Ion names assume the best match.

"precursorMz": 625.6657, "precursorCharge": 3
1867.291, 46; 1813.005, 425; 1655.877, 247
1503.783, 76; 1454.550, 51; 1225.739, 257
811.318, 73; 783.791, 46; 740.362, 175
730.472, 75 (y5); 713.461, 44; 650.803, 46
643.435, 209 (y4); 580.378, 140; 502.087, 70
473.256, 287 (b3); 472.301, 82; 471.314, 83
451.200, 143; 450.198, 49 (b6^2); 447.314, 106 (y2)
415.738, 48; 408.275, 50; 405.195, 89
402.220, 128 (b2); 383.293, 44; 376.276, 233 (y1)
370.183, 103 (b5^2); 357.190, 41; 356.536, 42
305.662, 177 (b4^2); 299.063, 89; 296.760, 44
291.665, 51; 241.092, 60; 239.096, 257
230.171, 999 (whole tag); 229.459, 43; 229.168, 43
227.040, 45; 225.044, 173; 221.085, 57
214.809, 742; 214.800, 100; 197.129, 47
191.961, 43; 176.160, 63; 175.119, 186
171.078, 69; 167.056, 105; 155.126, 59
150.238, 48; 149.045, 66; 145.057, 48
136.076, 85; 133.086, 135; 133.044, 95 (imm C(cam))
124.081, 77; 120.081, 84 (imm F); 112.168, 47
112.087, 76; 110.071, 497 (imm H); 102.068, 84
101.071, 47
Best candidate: (+229.16)-GDAHEC(+57.02)FVSPVAK(+229.16) [99%]
Elemental formula: C77[13C]8H133N19[15N]2O24S
Monoisotopic mass: 1873.9762 Da
Bonds covered: 9 of 12
Order taken from the database: G1-D2, F7-V8, P10-V11

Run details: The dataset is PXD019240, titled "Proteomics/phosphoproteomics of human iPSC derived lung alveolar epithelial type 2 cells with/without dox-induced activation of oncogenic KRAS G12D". Source species: Homo sapiens. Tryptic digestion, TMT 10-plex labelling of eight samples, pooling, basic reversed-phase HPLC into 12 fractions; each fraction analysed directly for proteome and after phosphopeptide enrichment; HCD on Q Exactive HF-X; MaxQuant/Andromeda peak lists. Recorded for this sample: strain: iPSC line with NKX2-1 GFP and SFTPC tdTomato reporters; material: iPSC-derived alveolar epithelial type 2 cells; genotype: doxycycline-inducible KRAS G12D in AAVS1; extract: whole proteome; tmt mix: doxycycline vs vehicle. Enzyme used for proteolysis: trypsin. Source instrument: Q Exactive HF-X. Where isotope peaks gave a fragment's charge, it was converted to its singly charged m/z.